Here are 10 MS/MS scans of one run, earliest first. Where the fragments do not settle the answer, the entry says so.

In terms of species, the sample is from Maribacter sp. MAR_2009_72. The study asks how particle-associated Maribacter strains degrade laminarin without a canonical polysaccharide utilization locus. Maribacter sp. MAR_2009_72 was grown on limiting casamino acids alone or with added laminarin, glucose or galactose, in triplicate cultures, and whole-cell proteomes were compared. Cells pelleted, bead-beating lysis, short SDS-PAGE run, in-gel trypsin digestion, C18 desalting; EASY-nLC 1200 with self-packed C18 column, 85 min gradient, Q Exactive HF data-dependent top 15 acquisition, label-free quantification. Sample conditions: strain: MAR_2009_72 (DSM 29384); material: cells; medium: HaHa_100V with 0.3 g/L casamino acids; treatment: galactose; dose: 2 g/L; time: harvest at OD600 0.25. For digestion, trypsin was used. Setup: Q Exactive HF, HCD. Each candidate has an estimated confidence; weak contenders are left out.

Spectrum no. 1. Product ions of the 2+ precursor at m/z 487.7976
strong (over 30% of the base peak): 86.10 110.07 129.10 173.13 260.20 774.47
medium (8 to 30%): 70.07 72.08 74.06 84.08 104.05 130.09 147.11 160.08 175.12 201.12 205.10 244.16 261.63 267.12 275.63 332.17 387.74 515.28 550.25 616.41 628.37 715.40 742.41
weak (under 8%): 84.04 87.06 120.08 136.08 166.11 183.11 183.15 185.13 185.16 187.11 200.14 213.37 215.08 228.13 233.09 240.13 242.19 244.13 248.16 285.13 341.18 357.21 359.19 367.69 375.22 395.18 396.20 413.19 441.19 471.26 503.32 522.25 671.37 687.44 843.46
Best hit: SISAIKDIK
Est. probability: 99%
Modified residues: none | Calculated monoisotopic mass: 973.5808 Da
What each peak is: 84.08: imm. K-NH3; 86.10: imm. L/I; 129.10: y1-H2O; 130.09: y1-NH3; 147.11: y1; 173.13: a2; 183.11: b2-H2O; 185.13: int. AI; 201.12: b2; 242.19: y2-H2O; 244.13: int. KD; 260.20: y2; 341.18: b4-H2O; 357.21: y3-H2O; 359.19: b4; 375.22: y3; 387.74: y7++; 503.32: y4; 616.41: y5; 687.44: y6; 715.40: b7; 774.47: y7

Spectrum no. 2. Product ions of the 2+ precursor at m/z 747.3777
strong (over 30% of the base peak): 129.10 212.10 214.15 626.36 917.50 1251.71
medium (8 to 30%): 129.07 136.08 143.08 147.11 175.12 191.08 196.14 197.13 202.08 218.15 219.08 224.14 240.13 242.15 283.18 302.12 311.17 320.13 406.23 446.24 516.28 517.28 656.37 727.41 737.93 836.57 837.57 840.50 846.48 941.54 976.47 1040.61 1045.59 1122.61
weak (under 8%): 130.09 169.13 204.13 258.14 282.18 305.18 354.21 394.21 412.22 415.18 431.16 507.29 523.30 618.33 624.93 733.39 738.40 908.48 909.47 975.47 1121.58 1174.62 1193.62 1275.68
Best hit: SMTEKPAFWQLR
Est. probability: 75%
Close rivals: other [25%]
What each peak is: 175.12: y1; 191.08: a2; 219.08: b2; 302.12: b3-H2O; 320.13: b3; 431.16: b4-H2O; 523.30: y8++; 917.50: y7; 1045.59: y8; 1275.68: y10

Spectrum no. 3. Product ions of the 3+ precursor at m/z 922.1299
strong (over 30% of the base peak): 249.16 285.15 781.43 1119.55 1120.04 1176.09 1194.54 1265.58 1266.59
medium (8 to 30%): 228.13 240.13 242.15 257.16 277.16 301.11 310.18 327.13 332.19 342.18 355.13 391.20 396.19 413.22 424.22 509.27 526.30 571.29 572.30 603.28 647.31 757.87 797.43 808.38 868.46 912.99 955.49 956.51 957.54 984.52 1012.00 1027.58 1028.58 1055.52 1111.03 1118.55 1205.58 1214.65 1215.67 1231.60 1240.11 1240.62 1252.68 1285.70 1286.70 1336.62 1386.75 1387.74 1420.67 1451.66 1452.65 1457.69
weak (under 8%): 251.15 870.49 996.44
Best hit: GNIQIQSSRPVYNTSYSSPIFNYK as its M+1 isotope
Est. probability: 99%
Modified residues: none | Calculated monoisotopic mass: 2762.3664 Da
What each peak is: 257.16: a3; 285.15: b3; 310.18: y2; 396.19: b4-NH3; 413.22: b4; 424.22: y3; 509.27: b5-NH3; 526.30: b5; 571.29: y4; 781.43: y6; 868.46: y7; 955.49: y8; 984.52: b9; 1012.00: y17++; 1055.52: y18++; 1111.03: y19-NH3++; 1118.55: y9; 1119.55: y19++; 1176.09: y20++; 1205.58: y10; 1231.60: y21-NH3++; 1240.11: y21++; 1240.62: y21++ isotope; 1420.67: y12

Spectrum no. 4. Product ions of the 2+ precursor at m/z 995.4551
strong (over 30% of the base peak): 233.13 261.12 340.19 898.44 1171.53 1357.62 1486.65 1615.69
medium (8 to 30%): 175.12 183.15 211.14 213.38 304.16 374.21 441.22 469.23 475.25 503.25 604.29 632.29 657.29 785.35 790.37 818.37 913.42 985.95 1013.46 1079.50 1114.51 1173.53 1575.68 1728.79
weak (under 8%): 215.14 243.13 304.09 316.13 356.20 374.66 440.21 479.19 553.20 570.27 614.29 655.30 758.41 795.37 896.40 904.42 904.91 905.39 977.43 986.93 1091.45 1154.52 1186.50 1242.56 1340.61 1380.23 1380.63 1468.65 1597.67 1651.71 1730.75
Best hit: YPIEEWGTDLQSEHER as its M+1 isotope
Est. probability: 99%
Modified residues: none | Calculated monoisotopic mass: 1987.8912 Da | Protein: Asparagine--tRNA ligase (asnS, A0ABY0USP5)
What each peak is: 175.12: y1; 183.15: int. PI-CO; 211.14: int. PI; 215.14: int. IE-CO; 233.13: a2; 243.13: int. IE; 261.12: b2; 304.16: y2; 316.13: int. EW; 340.19: int. PIE; 356.20: b3-H2O; 374.21: b3; 441.22: y3; 469.23: int. PIEE; 475.25: a4; 503.25: b4; 570.27: y4; 604.29: a5; 614.29: b5-H2O; 632.29: b5; 655.30: int. PIEEW; 657.29: y5; 785.35: y6; 818.37: b6; 898.44: y7; 904.42: y15-H2O++; 904.91: y15-NH3++; 913.42: y15++; 985.95: parent-H2O++; 1013.46: y8; 1091.45: b9; 1114.51: y9; 1154.52: y10-NH3; 1171.53: y10; 1340.61: y11-NH3; 1357.62: y11; 1468.65: y12-H2O; 1486.65: y12; 1597.67: y13-H2O; 1615.69: y13; 1728.79: y14

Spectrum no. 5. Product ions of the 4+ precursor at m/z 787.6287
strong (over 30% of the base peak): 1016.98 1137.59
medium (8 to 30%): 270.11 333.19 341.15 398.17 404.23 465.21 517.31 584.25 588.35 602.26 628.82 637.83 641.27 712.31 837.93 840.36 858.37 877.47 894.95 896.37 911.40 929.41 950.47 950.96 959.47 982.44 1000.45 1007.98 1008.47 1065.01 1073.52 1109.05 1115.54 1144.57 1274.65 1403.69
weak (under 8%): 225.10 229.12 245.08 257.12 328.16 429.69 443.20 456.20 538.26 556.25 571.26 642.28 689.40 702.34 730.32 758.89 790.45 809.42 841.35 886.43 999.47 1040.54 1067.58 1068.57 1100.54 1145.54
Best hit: EGTAGWGAQAAIDENGTLEHPYSTTAIAGTR as its M+2 isotope
Est. probability: 99%
Modified residues: none | Calculated monoisotopic mass: 3144.4748 Da
What each peak is: 229.12: int. ID; 245.08: int. DE; 257.12: int. GAQ; 270.11: b3-H2O; 328.16: int. GAQA; 333.19: y3; 341.15: b4-H2O; 398.17: b5-H2O; 404.23: y4; 443.20: int. WGAQ; 517.31: y5; 584.25: b6-H2O; 588.35: y6; 602.26: b6; 628.82: y12-H2O++; 637.83: y12++; 641.27: b7-H2O; 689.40: y7; 712.31: b8-H2O; 730.32: b8; 758.89: y14++; 790.45: y8; 809.42: y15++; 837.93: y16++; 840.36: b9-H2O; 841.35: b9-NH3; 858.37: b9; 877.47: y9; 886.43: y17-NH3++; 894.95: y17++; 911.40: b10-H2O; 929.41: b10; 950.47: y18-H2O++; 950.96: y18-NH3++; 959.47: y18++; 982.44: b11-H2O; 1000.45: b11; 1007.98: y19-H2O++; 1008.47: y19-NH3++; 1016.98: y19++; 1040.54: y10; 1065.01: y20-NH3++; 1073.52: y20++; 1100.54: y21-NH3++; 1109.05: y21++; 1137.59: y11; 1144.57: y22++; 1274.65: y12; 1403.69: y13

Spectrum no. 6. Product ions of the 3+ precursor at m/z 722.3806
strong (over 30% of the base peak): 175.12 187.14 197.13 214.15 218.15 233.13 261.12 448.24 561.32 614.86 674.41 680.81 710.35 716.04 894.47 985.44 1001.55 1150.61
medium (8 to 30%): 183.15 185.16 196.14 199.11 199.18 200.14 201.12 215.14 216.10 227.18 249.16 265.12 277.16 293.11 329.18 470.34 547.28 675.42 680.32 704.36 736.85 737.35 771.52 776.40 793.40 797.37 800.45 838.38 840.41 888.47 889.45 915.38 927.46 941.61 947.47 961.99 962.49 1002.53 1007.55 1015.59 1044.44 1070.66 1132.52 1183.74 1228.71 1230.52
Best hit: QLNNDRNFFNNLILTEAK as its M+1 isotope
Est. probability: 85%
Close rivals: other [15%]
Modified residues: none | Calculated monoisotopic mass: 2163.1073 Da
What each peak is: 200.14: y2-H2O; 201.12: y2-NH3; 214.15: a2; 218.15: y2; 329.18: y3-H2O; 448.24: y4; 561.32: y5; 674.41: y6; 680.32: b11-H2O++; 680.81: b11-NH3++; 716.04: parent-H2O+++; 736.85: b12-H2O++; 737.35: b12-NH3++; 793.40: b13-H2O++; 838.38: b7-NH3; 961.99: y16++; 962.49: y16++ isotope; 985.44: b8-NH3; 1015.59: y9; 1132.52: b9-NH3

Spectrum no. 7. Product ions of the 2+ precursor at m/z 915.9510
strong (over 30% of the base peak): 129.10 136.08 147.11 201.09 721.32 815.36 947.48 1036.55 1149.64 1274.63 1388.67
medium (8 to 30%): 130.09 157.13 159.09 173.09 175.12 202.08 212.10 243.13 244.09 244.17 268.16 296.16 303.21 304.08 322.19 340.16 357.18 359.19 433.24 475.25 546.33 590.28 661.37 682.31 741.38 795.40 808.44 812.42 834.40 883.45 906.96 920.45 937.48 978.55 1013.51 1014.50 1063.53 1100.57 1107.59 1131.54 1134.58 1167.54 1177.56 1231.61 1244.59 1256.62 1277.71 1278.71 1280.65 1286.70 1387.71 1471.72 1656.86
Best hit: EALENPTELLMDN[+0.9840]NVK
Est. probability: 50%
Close rivals: EALENPTELLMDNN[+0.9840]VK [35%]
Localization is not certain.
What each peak is for the leading candidate: 129.10: y1-H2O; 130.09: y1-NH3; 147.11: y1; 173.09: a2; 201.09: b2; 296.16: b3-H2O; 357.18: int. LEN; 475.25: y4; 590.28: y5; 721.32: y6; 834.40: y7; 947.48: y8; 1177.56: y10; 1256.62: y11-H2O; 1274.63: y11; 1388.67: y12

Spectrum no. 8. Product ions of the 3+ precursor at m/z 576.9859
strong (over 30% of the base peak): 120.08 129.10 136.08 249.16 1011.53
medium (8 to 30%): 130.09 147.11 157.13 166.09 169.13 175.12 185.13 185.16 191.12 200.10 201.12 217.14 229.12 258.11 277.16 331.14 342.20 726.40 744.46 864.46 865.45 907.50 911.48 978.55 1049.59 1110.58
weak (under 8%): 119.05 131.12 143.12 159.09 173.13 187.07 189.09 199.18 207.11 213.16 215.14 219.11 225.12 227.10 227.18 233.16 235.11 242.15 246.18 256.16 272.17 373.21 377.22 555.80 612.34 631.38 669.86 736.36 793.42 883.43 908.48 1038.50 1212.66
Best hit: YILDIVFATRYPEK as its M+1 isotope
Est. probability: 70%
Close rivals: YILDLVFATRYPEK as its M+1 isotope [30%]
I/L variants: identical fragment masses.
What each peak is for the leading candidate: 120.08: imm. F; 129.10: y1-H2O; 130.09: y1-NH3; 136.08: imm. Y; 147.11: y1; 185.16: int. IV-CO; 191.12: int. FA-CO; 199.18: int. IL-CO; 201.12: int. LD-CO; 213.16: int. IV; 219.11: int. FA; 227.10: int. PE; 227.18: int. IL; 229.12: int. LD; 249.16: a2; 277.16: b2; 342.20: int. ILD; 373.21: y3; 555.80: y9++; 612.34: y10++; 669.86: y11++; 726.40: y12++; 793.42: y6; 864.46: y7; 1011.53: y8; 1110.58: y9

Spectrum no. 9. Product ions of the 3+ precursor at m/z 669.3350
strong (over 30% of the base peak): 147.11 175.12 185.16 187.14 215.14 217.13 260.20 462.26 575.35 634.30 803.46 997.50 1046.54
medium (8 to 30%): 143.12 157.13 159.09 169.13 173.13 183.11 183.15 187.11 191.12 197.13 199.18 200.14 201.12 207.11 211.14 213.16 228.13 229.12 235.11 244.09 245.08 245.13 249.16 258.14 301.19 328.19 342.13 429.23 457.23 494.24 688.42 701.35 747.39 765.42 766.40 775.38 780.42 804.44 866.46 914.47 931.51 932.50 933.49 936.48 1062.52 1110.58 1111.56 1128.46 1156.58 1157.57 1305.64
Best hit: VIDEPFMQN[+0.9840]QDIISDLK
Est. probability: 60%
Close rivals: VIDEPFMQNQ[+0.9840]DIISDLK [35%]
Localization is not certain.
What each peak is for the leading candidate: 147.11: y1; 185.16: a2; 213.16: b2; 260.20: y2; 328.19: b3; 342.13: int. DEP; 429.23: a4; 457.23: b4; 462.26: y4; 575.35: y5; 688.42: y6; 701.35: b6; 775.38: y13++; 803.46: y7; 931.51: y8; 1046.54: y9; 1156.58: y10-H2O; 1157.57: y10-NH3; 1305.64: y11

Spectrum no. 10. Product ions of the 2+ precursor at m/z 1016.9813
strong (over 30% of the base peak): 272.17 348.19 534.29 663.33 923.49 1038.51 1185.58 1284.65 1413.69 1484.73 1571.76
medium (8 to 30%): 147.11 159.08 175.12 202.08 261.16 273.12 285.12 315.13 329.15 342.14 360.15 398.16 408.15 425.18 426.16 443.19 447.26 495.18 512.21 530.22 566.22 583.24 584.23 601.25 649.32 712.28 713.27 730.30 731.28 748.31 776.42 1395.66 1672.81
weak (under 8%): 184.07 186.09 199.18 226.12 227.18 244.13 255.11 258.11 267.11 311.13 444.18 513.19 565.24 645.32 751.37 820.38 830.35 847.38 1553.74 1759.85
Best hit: SANSTSAEVFDFLESVSNK as its M+1 isotope
Est. probability: 99%
Modified residues: none | Calculated monoisotopic mass: 2030.9433 Da
What each peak is: 147.11: y1; 159.08: b2; 184.07: int. NS-H2O; 186.09: int. AN; 202.08: int. NS; 244.13: y2-NH3; 255.11: b3-H2O; 261.16: y2; 273.12: b3; 342.14: b4-H2O; 348.19: y3; 360.15: b4; 443.19: b5-H2O; 444.18: b5-NH3; 447.26: y4; 530.22: b6-H2O; 534.29: y5; 601.25: b7-H2O; 645.32: y6-H2O; 663.33: y6; 730.30: b8-H2O; 731.28: b8-NH3; 748.31: b8; 776.42: y7; 830.35: b9-NH3; 847.38: b9; 923.49: y8; 1038.51: y9; 1185.58: y10; 1284.65: y11; 1413.69: y12; 1484.73: y13; 1553.74: y14-H2O; 1571.76: y14; 1672.81: y15; 1759.85: y16